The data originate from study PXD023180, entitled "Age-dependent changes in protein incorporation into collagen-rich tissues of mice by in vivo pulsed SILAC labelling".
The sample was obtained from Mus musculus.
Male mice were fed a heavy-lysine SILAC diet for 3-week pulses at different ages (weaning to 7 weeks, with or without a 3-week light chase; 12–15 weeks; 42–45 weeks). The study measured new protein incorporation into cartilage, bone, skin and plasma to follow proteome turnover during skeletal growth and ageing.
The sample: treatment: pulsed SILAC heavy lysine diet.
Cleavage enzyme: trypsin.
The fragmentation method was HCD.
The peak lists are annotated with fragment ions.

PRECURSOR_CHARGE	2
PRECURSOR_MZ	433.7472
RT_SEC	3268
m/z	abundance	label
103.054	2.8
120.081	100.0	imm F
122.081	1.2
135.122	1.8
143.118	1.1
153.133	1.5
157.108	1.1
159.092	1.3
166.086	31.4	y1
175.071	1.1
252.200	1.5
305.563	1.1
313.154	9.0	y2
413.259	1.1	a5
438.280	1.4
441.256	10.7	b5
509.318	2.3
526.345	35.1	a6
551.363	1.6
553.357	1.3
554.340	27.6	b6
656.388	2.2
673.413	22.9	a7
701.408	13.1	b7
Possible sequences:
#1 RGIGGIFF, 0.60
Observed mass: 865.480 Da